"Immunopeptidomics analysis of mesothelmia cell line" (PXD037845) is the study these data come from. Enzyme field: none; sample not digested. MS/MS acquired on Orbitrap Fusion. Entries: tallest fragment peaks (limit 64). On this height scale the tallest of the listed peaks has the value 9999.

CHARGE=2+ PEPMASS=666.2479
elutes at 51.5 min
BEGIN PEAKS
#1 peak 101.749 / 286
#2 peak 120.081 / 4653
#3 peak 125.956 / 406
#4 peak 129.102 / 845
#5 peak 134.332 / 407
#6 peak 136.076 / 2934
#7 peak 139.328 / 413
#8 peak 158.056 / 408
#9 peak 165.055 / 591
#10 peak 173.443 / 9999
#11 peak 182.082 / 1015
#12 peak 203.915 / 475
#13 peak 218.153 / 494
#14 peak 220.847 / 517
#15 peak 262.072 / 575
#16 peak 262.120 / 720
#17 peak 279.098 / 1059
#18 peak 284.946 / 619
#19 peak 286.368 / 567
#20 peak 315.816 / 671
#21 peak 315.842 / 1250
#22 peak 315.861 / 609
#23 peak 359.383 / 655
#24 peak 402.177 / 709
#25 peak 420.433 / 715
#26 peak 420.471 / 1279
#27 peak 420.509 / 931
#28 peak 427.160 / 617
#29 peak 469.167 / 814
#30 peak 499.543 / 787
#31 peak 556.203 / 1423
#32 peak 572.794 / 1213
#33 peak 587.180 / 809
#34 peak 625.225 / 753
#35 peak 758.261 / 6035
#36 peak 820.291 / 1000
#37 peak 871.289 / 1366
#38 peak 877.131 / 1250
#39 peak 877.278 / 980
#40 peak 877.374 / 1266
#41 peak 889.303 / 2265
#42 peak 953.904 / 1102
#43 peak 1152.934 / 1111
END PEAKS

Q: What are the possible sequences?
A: SEDHSSDMFNY, probability 99%

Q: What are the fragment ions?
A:
m/z 120.081: F immonium
m/z 136.076: Y immonium
m/z 182.082: y(1)
m/z 279.098: y(2)-NH3
m/z 427.160: int DHSS
m/z 469.167: b(4)
m/z 556.203: b(5)
m/z 625.225: b(6)-H2O
m/z 758.261: b(7)
m/z 871.289: b(8)-H2O
m/z 889.303: b(8)

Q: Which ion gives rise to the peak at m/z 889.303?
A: Assignment for m/z 889.303: b(8), i.e. the first 8 residues (SEDHSSDM), charge 1+.

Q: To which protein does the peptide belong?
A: Kunitz-type protease inhibitor 2 (SPINT2, O43291), residues 119 to 129.

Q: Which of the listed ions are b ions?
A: b4, b5, b7 and b8.

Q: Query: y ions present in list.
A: y1.